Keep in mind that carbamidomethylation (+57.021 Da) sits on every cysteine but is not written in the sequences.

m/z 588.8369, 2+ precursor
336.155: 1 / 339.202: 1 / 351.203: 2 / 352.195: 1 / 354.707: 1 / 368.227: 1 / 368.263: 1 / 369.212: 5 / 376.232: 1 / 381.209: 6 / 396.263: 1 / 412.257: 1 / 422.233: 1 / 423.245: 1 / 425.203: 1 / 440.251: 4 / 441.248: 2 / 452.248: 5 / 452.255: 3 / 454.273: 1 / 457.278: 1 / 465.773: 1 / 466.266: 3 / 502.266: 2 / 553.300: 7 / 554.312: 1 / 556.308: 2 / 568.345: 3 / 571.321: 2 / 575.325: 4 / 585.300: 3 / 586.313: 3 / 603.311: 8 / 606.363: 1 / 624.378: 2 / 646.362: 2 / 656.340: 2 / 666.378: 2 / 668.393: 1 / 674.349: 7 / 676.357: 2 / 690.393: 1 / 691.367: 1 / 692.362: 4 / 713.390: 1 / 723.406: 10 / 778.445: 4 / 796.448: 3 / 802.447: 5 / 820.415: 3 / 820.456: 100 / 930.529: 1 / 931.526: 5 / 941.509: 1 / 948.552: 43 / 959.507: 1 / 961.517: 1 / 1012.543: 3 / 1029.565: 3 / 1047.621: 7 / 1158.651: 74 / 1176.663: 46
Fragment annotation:
y(3) +YAK: 381.209
y(4) +A: 452.248
y(5) +T: 553.300
y(6) +L: 666.378
y(7) +G: 723.406
y(8) +P: 820.456
y(9) +K: 948.552
y(10) +V: 1047.621
b(4): 454.273
b(6) +GL: 624.378
b(8) +TA: 796.448
b(9) +Y: 959.507
y(8)-H2O: 802.447
y(9)-H2O: 930.529
y(9)-NH3: 931.526
y(9)-H2O²⁺: 465.773
y(9)-NH3²⁺: 466.266
b(3)-H2O: 339.202
b(6)-H2O: 606.363
b(8)-H2O: 778.445
b(9)-H2O: 941.509
b(10)-H2O: 1012.543
precursor: 1176.663
internal TAY: 336.155
internal PGLT: 369.212
internal KPGL: 396.263
internal PGLTA: 440.251
internal PGLTAY: 603.311
Best candidate: EVKPGLTAYAK [firm]
PTMs: none; Molecular formula: C54H89N13O16; Share of listed intensity explained: 66%; Backbone bonds with an ion: 9 of 10; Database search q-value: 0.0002; Taxon: Caulobacter vibrioides; Order not fixed by the main ion series: A10-K11

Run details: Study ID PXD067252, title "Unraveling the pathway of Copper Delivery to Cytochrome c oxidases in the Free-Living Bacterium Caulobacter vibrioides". Sampled organism(s): Caulobacter vibrioides NA1000. Proteins were cut into peptides with trypsin. Tandem mass spectra were obtained on timsTOF Pro.